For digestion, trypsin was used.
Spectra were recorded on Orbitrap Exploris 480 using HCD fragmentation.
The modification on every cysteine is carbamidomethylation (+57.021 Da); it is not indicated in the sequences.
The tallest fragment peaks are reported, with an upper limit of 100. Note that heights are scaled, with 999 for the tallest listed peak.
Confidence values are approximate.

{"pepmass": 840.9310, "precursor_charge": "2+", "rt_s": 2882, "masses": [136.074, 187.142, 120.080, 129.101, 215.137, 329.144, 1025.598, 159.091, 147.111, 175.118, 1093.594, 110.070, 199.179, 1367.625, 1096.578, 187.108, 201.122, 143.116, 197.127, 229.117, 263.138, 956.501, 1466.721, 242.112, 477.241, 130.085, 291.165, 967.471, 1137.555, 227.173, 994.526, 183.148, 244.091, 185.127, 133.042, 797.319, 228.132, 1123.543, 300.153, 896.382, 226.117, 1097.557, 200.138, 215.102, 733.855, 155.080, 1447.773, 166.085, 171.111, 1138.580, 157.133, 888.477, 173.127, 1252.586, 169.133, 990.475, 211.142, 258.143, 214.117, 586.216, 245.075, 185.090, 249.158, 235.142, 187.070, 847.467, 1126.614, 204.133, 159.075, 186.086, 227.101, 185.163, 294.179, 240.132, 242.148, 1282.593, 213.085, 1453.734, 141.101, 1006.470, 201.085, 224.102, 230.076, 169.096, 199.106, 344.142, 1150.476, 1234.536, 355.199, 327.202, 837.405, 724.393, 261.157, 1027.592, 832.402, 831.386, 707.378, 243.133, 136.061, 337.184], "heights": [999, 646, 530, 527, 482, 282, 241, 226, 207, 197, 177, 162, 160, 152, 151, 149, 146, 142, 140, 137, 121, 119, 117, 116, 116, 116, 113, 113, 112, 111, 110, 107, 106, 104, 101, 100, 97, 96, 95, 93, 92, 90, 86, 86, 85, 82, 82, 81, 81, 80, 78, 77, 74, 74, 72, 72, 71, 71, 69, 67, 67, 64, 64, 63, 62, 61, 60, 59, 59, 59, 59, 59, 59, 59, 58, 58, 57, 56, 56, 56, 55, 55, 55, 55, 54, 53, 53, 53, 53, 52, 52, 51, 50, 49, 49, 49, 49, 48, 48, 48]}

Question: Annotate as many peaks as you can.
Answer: 147.111: y1, 204.133: y2, 291.165: y3, 477.241: y4, 847.467: y7, 994.526: y8, 1367.625: y11, 1466.721: y12, 733.855: y12(2+), 215.137: b2, 129.101: y1-H2O, 130.085: y1-NH3, 187.108: y2-NH3, 197.127: b2-H2O, 187.142: a2, 832.402: precursor-NH3(2+), 344.142: int(VDE), 120.080: immonium F, 159.091: immonium W

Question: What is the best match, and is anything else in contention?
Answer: TIVDEEFEKIWSGK
ID confidence: confident

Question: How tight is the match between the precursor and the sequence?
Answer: Taking 840.9276 as the calculated m/z, the error equals +4.0 ppm.

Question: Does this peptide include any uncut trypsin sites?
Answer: 1 missed: after K9.

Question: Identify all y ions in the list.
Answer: y1, y2, y3, y4, y7, y8, y11 and y12.

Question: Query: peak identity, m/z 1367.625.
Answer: Identity of m/z 1367.625: y11 - the last 11 residues (DEEFEKIWSGK), charge 1+.